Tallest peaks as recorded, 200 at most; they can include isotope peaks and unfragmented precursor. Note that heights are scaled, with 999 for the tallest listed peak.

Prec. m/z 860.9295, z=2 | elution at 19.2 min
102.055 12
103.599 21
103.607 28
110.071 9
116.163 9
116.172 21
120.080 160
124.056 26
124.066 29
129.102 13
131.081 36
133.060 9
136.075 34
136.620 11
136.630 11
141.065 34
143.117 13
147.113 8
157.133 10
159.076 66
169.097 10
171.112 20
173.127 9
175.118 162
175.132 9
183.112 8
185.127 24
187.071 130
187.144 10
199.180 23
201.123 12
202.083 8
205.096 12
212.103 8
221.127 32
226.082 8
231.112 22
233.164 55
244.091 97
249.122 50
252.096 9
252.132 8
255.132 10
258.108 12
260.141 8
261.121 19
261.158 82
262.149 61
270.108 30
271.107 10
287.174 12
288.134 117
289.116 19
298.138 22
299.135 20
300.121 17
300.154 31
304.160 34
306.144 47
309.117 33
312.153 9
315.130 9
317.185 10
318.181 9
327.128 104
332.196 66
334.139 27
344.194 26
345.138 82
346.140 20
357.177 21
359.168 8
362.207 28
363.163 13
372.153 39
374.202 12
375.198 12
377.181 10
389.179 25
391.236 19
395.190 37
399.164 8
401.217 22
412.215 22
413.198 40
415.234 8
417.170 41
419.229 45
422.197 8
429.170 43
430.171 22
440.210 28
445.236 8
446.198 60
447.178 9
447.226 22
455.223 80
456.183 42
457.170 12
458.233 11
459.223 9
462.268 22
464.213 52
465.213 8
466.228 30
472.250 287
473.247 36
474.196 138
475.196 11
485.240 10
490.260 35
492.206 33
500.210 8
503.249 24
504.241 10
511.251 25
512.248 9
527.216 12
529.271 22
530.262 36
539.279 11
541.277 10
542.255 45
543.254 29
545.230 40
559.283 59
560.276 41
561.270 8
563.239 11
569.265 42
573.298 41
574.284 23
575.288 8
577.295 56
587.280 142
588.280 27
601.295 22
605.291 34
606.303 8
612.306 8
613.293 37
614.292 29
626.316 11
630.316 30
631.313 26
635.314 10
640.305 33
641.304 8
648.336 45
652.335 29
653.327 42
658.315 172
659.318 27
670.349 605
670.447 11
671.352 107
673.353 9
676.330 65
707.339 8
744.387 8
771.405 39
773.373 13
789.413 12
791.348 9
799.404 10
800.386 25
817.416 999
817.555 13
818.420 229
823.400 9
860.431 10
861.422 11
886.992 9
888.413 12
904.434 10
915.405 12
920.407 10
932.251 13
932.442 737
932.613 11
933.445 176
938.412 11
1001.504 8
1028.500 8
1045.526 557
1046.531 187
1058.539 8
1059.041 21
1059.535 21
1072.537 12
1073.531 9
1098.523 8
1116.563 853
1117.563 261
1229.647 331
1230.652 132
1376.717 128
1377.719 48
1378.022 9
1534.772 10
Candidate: GEGTFLAIDFPTPAER
Confidence: 99%
Competing matches: n/a
Chemical formula: C78H117N19O25
Theoretical neutral mass: 1719.8468 Da
Explained intensity: 77%
Cleavages seen: 14 of 15
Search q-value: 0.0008
Protein's organism: Dictyostelium discoideum
Precursor neutral mass: 1719.844 Da
Residues the ladder does not order: G1-E2
Ion assignments: E immonium (102.06) | F immonium (120.08) | internal-LA-CO (157.13) | a2 (159.08) | internal-PA (169.10) | y1 (175.12) | internal-LA (185.13) | b2 (187.07) | internal-TF-CO (221.13) | b3-H2O (226.08) | internal-TF-H2O (231.11) | internal-FL-CO (233.16) | b3 (244.09) | internal-TF (249.12) | internal-FL (261.16) | internal-GTF-H2O (288.13) | internal-PAE (298.14) | internal-AID (300.15) | y2 (304.16) | internal-GTF (306.14) | b4-H2O (327.13) | internal-FLA (332.20) | internal-TFL-H2O (344.19) | b4 (345.14) | b4 M+1 (346.14) | internal-TFL (362.21) | y3 (375.20) | internal-GTFL (419.23) | y4-NH3 (455.22) | a5 (464.21) | a5 M+1 (465.21) | y4 (472.25) | b5-H2O (474.20) | b5-H2O M+1 (475.20) | b5 (492.21) | y5 (573.30) | a6 (577.30) | b6-H2O (587.28) | b6-H2O M+1 (588.28) | b6 (605.29) | a7 (648.34) | y6-H2O (652.34) | y6-NH3 (653.33) | b7-H2O (658.32) | b7-H2O M+1 (659.32) | y6 (670.35) | y6 M+1 (671.35) | b7 (676.33) | b8-H2O (771.41) | b8 (789.41) | y7-H2O (799.40) | y7-NH3 (800.39) | y7 (817.42) | y7 M+1 (818.42) | b9 (904.43) | y8 (932.44) | y8 M+1 (933.45) | y9-NH3 (1028.50) | y9 (1045.53) | y9 M+1 (1046.53) | y10 (1116.56) | y10 M+1 (1117.56) | y11 (1229.65) | y11 M+1 (1230.65) | y12 (1376.72) | y12 M+1 (1377.72) | y14 (1534.77)

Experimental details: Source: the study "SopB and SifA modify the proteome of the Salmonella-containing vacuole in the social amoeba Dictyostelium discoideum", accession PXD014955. Organisms in this study: Dictyostelium discoideum and Salmonella enterica subsp. enterica serovar Typhimurium str. 14028S. The sample: fraction: gel slice 5. Protein cleavage by trypsin. The measurements used Q Exactive as the mass spectrometer and HCD for fragmentation.